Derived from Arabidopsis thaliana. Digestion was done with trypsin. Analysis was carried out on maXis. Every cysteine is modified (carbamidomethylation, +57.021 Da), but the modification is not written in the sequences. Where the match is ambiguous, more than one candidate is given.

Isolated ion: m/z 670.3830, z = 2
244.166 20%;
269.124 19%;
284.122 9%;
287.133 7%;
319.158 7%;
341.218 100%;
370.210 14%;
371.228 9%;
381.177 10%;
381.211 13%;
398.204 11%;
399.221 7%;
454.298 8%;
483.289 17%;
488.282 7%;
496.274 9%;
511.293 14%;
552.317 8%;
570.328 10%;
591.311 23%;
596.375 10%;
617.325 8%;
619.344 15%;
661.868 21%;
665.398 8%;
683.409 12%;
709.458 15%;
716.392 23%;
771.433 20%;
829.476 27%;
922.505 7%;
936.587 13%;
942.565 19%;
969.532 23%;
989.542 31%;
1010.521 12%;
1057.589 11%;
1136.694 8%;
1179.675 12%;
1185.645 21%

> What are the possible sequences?
1. [Delta:H(2)C(2)]-KGADILVEALER (85%)

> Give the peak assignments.
- 287.133: y2-NH3
- 370.210: a4
- 381.177: b4-NH3
- 398.204: b4
- 483.289: a5
- 488.282: y4
- 511.293: b5
- 617.325: y5
- 661.868: precursor-NH3(2+)
- 716.392: y6
- 829.476: y7
- 942.565: y8
- 1057.589: y9
- 1185.645: y11

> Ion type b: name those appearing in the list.
b4 and b5.